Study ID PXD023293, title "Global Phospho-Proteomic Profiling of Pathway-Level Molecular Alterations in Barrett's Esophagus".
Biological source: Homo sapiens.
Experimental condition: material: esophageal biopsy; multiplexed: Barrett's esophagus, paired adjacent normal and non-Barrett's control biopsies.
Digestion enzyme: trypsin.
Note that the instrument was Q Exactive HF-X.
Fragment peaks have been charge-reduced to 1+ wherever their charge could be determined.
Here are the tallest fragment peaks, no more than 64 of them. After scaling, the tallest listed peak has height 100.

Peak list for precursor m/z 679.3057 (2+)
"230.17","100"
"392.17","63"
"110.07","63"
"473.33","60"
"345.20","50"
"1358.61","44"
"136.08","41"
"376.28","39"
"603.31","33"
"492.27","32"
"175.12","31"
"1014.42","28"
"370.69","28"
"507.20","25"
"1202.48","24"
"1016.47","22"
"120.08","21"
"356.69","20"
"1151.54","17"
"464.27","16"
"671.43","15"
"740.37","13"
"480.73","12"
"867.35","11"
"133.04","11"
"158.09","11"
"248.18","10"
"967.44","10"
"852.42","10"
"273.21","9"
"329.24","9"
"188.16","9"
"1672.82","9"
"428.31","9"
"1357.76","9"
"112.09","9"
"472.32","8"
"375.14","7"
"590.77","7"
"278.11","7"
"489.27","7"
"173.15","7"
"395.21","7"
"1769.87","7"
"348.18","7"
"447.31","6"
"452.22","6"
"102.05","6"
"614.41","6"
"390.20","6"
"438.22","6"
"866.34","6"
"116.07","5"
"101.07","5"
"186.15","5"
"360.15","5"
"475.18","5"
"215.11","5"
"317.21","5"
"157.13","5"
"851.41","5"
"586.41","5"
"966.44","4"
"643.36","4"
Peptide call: [TMT6plex]-DFPFDDC[Carbamidomethyl]GR, secure
Formula: C56[13C]4H85N14[15N]O19S; Monoisotopic mass: 1356.5971 Da; Precursor error: -0.2 ppm; Explained intensity: 38%; Bond coverage: 5 of 8; Protein match: L-fucose kinase (FCSK, Q8N0W3); Protein positions: 98-106; Organism: Homo sapiens; Stretches of unproven order: P3-D5, C7-G8
Peak identities: 112.09 = immonium R-NH3 | 120.08 = immonium F | 133.04 = immonium C(cam) | 158.09 = y1-NH3 | 175.12 = y1 | 215.11 = y2-NH3 | 230.17 = intact tag | 317.21 = a1 | 345.20 = b1 | 360.15 = PFD internal | 375.14 = y3-NH3 | 392.17 = y3 | 464.27 = a2 | 475.18 = PFDD internal | 492.27 = b2 | 507.20 = y4 | 851.41 = b5 | 866.34 = y7 | 966.44 = b6